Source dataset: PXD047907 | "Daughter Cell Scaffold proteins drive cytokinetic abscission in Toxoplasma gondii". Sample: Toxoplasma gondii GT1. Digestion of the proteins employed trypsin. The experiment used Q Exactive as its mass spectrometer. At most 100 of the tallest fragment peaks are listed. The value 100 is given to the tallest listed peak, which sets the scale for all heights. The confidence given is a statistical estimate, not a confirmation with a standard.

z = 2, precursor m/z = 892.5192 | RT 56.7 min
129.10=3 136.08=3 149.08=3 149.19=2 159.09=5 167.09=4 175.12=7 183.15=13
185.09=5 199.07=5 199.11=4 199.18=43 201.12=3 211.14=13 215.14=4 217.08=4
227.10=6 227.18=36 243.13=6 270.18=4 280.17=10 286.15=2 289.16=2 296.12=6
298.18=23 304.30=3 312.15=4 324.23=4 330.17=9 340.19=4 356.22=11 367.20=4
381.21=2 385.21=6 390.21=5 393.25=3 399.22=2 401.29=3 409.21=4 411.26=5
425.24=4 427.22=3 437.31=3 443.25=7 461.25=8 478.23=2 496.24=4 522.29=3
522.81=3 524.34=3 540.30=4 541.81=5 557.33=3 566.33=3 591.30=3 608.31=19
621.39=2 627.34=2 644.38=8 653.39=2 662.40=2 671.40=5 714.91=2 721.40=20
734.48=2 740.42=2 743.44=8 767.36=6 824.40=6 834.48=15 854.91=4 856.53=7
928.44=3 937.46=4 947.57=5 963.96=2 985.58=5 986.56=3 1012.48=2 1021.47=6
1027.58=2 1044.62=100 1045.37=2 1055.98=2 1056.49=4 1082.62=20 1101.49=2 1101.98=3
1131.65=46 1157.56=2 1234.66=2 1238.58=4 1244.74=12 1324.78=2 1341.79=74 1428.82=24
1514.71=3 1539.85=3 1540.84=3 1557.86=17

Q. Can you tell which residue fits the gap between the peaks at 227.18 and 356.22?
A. The difference is 129.04, which corresponds to glutamate (E), residue mass 129.04.

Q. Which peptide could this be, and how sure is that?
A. ILESPLSPIIIFATNR (almost certain)

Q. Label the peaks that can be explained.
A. 175.12 [y(1)], 289.16 [y(2)], 390.21 [y(3)], 461.25 [y(4)], 608.31 [y(5)], 721.40 [y(6)], 834.48 [y(7)], 947.57 [y(8)], 1044.62 [y(9)], 522.81 [y(9)²⁺], 1131.65 [y(10)], 566.33 [y(10)²⁺], 1244.74 [y(11)], 1341.79 [y(12)], 671.40 [y(12)²⁺], 1428.82 [y(13)], 714.91 [y(13)²⁺], 1557.86 [y(14)], 227.18 [b(2)], 356.22 [b(3)], 443.25 [b(4)], 540.30 [b(5)], 653.39 [b(6)], 740.42 [b(7)], 1027.58 [y(9)-NH3], 557.33 [y(10)-H2O²⁺], 662.40 [y(12)-H2O²⁺], 1539.85 [y(14)-H2O], 1540.84 [y(14)-NH3], 425.24 [b(4)-H2O], 522.29 [b(5)-H2O], 199.18 [a(2)], 183.15 [PL-CO internal], 185.09 [SP internal], 199.07 [ES-H2O internal], 201.12 [LS internal], 211.14 [PL internal], 215.14 [LE-CO internal], 217.08 [ES internal], 243.13 [LE internal], 280.17 [SPL-H2O internal], 298.18 [SPL internal], 312.15 [LES-H2O internal], 324.23 [PII internal], 330.17 [LES internal], 385.21 [SPLS internal], 411.26 [LSPI internal], 427.22 [LESP internal], 437.31 [PIII internal], 621.39 [PLSPII internal]